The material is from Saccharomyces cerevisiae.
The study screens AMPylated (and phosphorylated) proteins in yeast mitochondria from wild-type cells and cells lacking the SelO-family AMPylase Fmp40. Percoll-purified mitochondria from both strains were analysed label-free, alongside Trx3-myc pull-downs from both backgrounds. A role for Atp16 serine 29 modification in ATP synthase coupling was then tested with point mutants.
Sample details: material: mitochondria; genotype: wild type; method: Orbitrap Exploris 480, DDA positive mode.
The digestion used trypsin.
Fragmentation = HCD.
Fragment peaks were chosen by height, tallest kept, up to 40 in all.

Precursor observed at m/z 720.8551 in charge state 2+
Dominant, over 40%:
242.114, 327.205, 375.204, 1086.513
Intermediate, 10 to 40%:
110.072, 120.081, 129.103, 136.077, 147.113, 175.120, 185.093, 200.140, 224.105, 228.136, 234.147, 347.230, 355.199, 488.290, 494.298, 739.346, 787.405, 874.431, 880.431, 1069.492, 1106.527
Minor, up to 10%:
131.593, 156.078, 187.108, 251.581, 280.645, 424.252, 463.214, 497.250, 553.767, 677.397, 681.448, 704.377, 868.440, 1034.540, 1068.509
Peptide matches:
1. PSGLPDSPLNDNSK: 99%
Calculated monoisotopic mass: 1439.6892 Da | Share of listed intensity explained: 61%
Peak labels: 129.103 = y1-H2O, 147.113 = y1, 185.093 = b2, 200.140 = internal LN-CO, 224.105 = b3-H2O, 228.136 = internal LN, 234.147 = y2, 242.114 = b3, 327.205 = a4, 355.199 = b4, 463.214 = y4, 787.405 = y7, 874.431 = y8, 1068.509 = y10-H2O, 1069.492 = y10-NH3, 1086.513 = y10